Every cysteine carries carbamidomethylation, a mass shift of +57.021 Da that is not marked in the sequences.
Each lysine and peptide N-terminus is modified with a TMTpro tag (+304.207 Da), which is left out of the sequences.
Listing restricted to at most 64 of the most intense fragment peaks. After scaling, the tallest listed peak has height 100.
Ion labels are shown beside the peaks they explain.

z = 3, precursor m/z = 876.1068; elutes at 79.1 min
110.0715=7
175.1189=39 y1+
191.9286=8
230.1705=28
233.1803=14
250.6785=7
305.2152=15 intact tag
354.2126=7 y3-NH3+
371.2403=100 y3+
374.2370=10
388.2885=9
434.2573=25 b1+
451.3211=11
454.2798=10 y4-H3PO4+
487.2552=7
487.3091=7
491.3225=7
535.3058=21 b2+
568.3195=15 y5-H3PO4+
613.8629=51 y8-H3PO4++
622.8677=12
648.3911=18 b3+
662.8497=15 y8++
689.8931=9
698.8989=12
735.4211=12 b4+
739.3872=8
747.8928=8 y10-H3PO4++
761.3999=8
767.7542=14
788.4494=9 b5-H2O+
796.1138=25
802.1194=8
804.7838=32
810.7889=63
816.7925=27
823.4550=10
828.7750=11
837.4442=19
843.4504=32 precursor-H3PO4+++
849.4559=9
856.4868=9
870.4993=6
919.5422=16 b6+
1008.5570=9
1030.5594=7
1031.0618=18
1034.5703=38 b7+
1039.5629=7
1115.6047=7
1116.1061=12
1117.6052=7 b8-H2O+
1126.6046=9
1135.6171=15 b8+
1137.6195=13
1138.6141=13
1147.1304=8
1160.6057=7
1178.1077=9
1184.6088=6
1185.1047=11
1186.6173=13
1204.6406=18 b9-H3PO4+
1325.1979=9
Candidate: ETISAIDTS(ph)PKENT(ph)PVR
Confidence: favoured
Other candidates: ETISAIDT(ph)SPKENT(ph)PVR, outside chance
The doubt is over which residue is modified.
From protein: Protein shisa-6 (Shisa6, Q3UH99)
Position in protein: 239-255
Species: Mus musculus
Precursor neutral mass: 2625.299 Da

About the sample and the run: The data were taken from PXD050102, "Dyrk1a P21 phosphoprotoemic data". The origin of the sample is Mus musculus. The study characterises knock-in mice carrying a human autism-linked Dyrk1a frameshift mutation (I48K) and tests whether early chronic lithium treatment rescues their phenotypes. Whole-brain phospho-proteomes were compared between wild-type and mutant mice, vehicle- or lithium-treated, at postnatal day 21. Only two fraction runs are deposited, so each run likely holds several conditions. Sample details: material: whole brain; time: postnatal day 21; extract: phosphopeptide immunoaffinity enrichment. Digestion was done with trypsin. The peptide ions were fragmented by HCD; the mass spectrometer was Orbitrap Fusion.